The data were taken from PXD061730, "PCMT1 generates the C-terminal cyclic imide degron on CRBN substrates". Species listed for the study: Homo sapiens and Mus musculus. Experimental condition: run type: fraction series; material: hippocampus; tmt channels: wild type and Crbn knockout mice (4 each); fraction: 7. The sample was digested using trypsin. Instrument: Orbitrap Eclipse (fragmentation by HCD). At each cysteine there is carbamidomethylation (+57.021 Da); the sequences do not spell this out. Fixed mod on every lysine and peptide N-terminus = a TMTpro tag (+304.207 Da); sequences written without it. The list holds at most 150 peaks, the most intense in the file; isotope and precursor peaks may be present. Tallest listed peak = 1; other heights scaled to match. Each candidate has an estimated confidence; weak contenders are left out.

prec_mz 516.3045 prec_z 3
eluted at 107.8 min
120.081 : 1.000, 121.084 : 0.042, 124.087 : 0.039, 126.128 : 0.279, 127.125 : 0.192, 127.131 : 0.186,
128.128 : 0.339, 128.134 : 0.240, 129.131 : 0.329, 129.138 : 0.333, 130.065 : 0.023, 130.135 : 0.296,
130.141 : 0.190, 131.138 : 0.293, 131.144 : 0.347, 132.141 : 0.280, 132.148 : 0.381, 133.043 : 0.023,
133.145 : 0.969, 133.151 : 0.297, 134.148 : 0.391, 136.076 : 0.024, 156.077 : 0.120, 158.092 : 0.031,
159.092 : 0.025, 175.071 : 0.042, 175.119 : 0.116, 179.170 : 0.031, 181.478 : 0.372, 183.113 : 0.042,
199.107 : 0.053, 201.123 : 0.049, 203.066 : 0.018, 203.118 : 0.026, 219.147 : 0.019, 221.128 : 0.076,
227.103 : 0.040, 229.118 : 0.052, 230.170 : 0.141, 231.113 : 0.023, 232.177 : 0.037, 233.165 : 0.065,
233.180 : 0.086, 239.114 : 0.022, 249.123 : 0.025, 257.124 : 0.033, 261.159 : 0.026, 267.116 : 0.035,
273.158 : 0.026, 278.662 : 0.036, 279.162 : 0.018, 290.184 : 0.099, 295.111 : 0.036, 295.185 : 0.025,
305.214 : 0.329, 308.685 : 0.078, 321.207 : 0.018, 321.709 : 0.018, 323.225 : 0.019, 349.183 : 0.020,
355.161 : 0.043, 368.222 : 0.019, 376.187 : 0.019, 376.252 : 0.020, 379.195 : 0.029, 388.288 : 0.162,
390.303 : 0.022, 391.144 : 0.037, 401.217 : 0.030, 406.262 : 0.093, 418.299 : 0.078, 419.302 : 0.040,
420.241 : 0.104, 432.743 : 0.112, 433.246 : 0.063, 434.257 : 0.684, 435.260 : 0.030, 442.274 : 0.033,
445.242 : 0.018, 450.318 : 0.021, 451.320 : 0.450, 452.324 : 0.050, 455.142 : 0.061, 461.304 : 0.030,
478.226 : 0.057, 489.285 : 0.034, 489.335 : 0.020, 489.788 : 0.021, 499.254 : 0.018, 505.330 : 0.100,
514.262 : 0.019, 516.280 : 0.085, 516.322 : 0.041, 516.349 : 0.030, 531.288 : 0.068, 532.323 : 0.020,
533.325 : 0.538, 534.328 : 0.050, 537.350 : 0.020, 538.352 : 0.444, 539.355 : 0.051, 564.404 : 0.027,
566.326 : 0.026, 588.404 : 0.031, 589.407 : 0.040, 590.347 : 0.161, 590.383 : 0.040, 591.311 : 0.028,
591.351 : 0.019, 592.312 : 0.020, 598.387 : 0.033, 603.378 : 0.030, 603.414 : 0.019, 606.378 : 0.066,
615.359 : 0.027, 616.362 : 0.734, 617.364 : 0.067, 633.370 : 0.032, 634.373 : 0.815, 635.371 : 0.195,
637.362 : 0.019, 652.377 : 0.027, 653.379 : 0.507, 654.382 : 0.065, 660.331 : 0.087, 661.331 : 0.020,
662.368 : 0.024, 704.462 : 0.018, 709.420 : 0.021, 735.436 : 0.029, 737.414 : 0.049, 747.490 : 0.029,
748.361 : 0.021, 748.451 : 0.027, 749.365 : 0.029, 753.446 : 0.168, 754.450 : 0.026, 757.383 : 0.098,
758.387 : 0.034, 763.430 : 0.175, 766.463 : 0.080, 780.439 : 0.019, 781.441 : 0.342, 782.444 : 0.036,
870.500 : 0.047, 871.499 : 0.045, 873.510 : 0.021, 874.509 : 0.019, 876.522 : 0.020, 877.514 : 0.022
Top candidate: EVTFLDSK
ID confidence: confident, 99%
Mods: only the fixed ones
Molecular formula: C58[13C]14H117N11[15N]4O21
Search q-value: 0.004
Protein: Inverted formin-2 (Inf2, Q0GNC1)
Protein's organism: Mus musculus
Precursor neutral mass: 1545.892 Da
Order not shown by the fragments: none
Peak labels: 451.320 y(1); 538.352 y(2); 653.379 y(3); 766.463 y(4); 434.257 b(1); 533.325 b(2); 634.373 b(3); 781.441 b(4); 635.371 y(3)-H2O; 748.451 y(4)-H2O; 616.362 b(3)-H2O; 763.430 b(4)-H2O; 876.522 b(5)-H2O; 406.262 a(1); 505.330 a(2); 606.378 a(3); 753.446 a(4); 175.071 DS-CO internal; 183.113 VT-H2O internal; 201.123 VT internal; 203.066 DS internal; 221.128 TF-CO internal; 229.118 LD internal; 231.113 TF-H2O internal; 233.165 FL-CO internal; 249.123 TF internal; 261.159 FL internal; 376.187 FLD internal; 120.081 imm F; 305.214 cleaved tag; 126.128 reporter ion; 127.125 reporter ion; 127.131 reporter ion; 128.128 reporter ion; 128.134 reporter ion; 129.131 reporter ion; 129.138 reporter ion; 130.135 reporter ion; 130.141 reporter ion; 131.138 reporter ion; 131.144 reporter ion; 132.141 reporter ion; 132.148 reporter ion; 133.145 reporter ion; 133.151 reporter ion; 134.148 reporter ion; 121.084 imm F+i; 435.260 b(1)+i; 452.324 y(1)+i; 534.328 b(2)+i; 539.355 y(2)+i; 617.364 b(3)-H2O+i; 654.382 y(3)+i; 754.450 a(4)+i; 782.444 b(4)+i